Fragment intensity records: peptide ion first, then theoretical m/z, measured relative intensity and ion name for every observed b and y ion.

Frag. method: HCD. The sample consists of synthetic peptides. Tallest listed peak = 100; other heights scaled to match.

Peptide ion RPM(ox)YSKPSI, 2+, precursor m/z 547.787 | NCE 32
132.102(2) = y1
219.134(17) = y2
254.161(3) = b2
316.187(100) = y3
390.197(2) = b6++
401.197(3) = b3
438.723(28) = b7++
444.282(4) = y4
482.239(22) = b8++
564.260(6) = b4
651.292(22) = b5
779.387(88) = b6
938.465(1) = y8
963.472(1) = b8

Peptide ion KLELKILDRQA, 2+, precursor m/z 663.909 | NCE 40
218.114(5) = y2
242.186(35) = b2
371.229(25) = b3
374.215(85) = y3
422.256(5) = y7++
478.798(4) = y8++
484.313(22) = b4
489.242(20) = y4
599.861(4) = y10++
602.326(62) = y5
612.408(5) = b5
715.410(100) = y6
843.505(75) = y7
956.589(51) = y8
1085.631(44) = y9
1198.715(22) = y10

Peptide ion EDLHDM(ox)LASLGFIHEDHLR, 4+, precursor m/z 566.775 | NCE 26
175.119(2) = y1
379.145(2) = b6++
403.699(6) = y6++
412.888(3) = y10+++
425.262(4) = y3
435.687(4) = b7++
441.898(4) = y11+++
460.241(4) = y7++
471.205(3) = b8++
514.721(1) = b9++
533.775(5) = y8++
540.289(2) = y4
562.286(59) = y9++
618.828(21) = y10++
636.312(1) = y16+++
662.344(100) = y11++
669.331(5) = y5
674.007(4) = y17+++
697.862(22) = y12++
712.349(3) = y18+++
754.404(3) = y13++
757.282(5) = b6
806.390(7) = y6
870.366(6) = b7
919.474(2) = y7
941.403(2) = b8
1028.435(1) = b9

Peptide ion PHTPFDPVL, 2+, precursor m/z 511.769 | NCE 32
132.102(42) = y1
231.170(8) = y2
235.119(38) = b2
328.223(13) = y3
336.167(27) = b3
348.161(29) = b6++
396.687(16) = b7++
580.288(10) = b5
695.315(100) = b6
792.367(16) = b7
891.436(13) = b8

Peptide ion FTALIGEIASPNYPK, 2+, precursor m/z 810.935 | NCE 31
147.113(3) = y1
244.166(26) = y2
249.123(10) = b2
320.160(37) = b3
407.229(8) = y3
433.245(42) = b4
521.272(3) = y4
546.329(7) = b5
603.350(2) = b6
618.325(41) = y5
705.357(29) = y6
732.393(6) = b7
776.394(30) = y7
845.477(1) = b8
889.478(19) = y8
1018.520(12) = y9
1075.542(100) = y10
1188.626(34) = y11
1301.710(6) = y12
1372.747(5) = y13

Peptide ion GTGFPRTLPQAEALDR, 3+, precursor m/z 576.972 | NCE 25
159.076(9) = b2
175.119(3) = y1
216.098(1) = b3
290.146(2) = y2
337.677(2) = y6++
363.166(8) = b4
403.230(6) = y3
415.730(2) = b8++
450.233(42) = y8++
464.256(5) = b9++
474.267(16) = y4
528.285(10) = b10++
563.804(8) = b11++
603.310(19) = y5
628.325(5) = b12++
635.349(4) = y11++
663.844(2) = b13++
674.347(31) = y6
683.875(100) = y12++
717.368(2) = b7
757.410(7) = y13++
777.899(4) = b15++
785.920(59) = y14++
802.405(7) = y7
830.452(31) = b8
899.458(12) = y8
1055.563(3) = b10

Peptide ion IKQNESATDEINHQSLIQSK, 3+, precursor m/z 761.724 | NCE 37
147.113(40) = y1
234.145(100) = y2
242.186(53) = b2
362.203(50) = y3
370.245(38) = b3
470.764(18) = y8++
475.287(33) = y4
527.786(4) = y9++
588.372(15) = y5
613.330(4) = b5
648.849(4) = y11++
675.404(37) = y6
706.362(10) = y12++
756.886(9) = y13++
771.400(6) = b7
803.462(29) = y7
804.884(9) = b14++
835.921(10) = y15++
848.400(10) = b15++
900.442(7) = y16++
904.942(8) = b16++
940.521(31) = y8
957.464(7) = y17++
987.474(8) = b9
1021.493(6) = y18++
1054.564(29) = y9
1116.517(10) = b10
1167.648(9) = y10
1296.691(6) = y11
1343.644(5) = b12
1411.718(8) = y12
1512.765(8) = y13
1583.802(6) = y14

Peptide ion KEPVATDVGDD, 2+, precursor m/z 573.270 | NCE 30
134.045(64) = y1
249.072(57) = y2
258.145(25) = b2
306.093(39) = y3
371.193(11) = b7++
405.162(20) = y4
420.727(10) = b8++
454.266(42) = b4
520.189(10) = y5
525.303(30) = b5
626.351(14) = b6
692.273(12) = y7
741.378(100) = b7
840.446(58) = b8
888.395(12) = y9
897.468(28) = b9
1012.495(23) = b10

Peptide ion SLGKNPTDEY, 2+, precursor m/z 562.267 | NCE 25
182.081(42) = y1
201.123(53) = b2
258.145(3) = b3
311.124(7) = y2
386.240(5) = b4
407.209(5) = b8++
426.151(5) = y3
462.209(1) = y8++
471.730(18) = b9++
500.283(14) = b5
518.751(7) = y9++
597.336(1) = b6
624.251(16) = y5
698.383(11) = b7
738.294(6) = y6
813.410(20) = b8
866.389(4) = y7
923.411(100) = y8
942.453(29) = b9